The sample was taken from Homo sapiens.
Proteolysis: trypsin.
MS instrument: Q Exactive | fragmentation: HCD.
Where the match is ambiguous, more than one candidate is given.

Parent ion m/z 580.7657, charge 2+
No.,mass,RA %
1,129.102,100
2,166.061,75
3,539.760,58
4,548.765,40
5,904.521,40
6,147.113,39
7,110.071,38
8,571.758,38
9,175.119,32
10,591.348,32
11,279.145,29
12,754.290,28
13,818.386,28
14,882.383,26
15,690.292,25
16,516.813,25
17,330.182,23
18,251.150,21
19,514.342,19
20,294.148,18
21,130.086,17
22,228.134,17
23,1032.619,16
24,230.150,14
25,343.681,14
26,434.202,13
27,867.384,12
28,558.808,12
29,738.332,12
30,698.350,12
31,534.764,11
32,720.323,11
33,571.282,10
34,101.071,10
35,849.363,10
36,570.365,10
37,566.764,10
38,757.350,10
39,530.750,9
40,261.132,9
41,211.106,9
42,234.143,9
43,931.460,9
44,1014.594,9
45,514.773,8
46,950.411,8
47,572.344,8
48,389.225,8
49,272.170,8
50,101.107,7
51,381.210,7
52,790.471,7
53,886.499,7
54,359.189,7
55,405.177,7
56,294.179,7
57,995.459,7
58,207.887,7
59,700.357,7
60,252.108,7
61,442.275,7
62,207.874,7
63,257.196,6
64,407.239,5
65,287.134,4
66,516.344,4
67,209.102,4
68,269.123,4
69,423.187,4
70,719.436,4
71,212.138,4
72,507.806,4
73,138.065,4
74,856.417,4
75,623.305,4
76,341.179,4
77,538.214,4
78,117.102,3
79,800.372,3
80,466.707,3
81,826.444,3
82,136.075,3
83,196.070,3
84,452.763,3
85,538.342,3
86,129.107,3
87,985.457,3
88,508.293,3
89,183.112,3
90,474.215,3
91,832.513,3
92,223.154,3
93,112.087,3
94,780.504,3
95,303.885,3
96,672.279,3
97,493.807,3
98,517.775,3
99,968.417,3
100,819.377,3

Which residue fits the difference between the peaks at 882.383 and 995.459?
It works out to 113.076, which fits leucine or isoleucine (L/I) (residue mass 113.084).

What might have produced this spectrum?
{"[Formyl]-HLKSEDEM[Oxidation]K": "90%"}

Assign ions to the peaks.
imm. K = 101.107, imm. H = 110.071, y1-H2O = 129.102, y1-NH3 = 130.086, a1 = 138.065, y1 = 147.113, b1 = 166.061, y2-CH4SO = 230.150, a2 = 251.150, b2-H2O = 261.132, b2 = 279.145, y2 = 294.148, y3-CH4SO = 359.189, b3-H2O = 389.225, y3-H2O = 405.177, b3 = 407.239, y3 = 423.187, b7²⁺ = 434.202, y4-CH4SO = 474.215, y4 = 538.214, precursor-CH4SO²⁺ = 548.765, precursor-H2O²⁺ = 571.758, b5 = 623.305, y6-CH4SO = 690.292, b6-H2O = 720.323, b6 = 738.332, y6 = 754.290, y7-CH4SO = 818.386, b7-H2O = 849.363, b7 = 867.384, y7 = 882.383, y8 = 995.459

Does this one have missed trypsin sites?
1 missed: after K3.

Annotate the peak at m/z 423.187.
m/z: 423.187 | Ion: y3 | Description: the last 3 residues (EMK), charge 1+

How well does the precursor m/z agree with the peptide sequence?
Computed m/z 580.7662, giving -0.9 ppm error.

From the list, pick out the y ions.
y1, y2, y3, y4, y6, y7 and y8.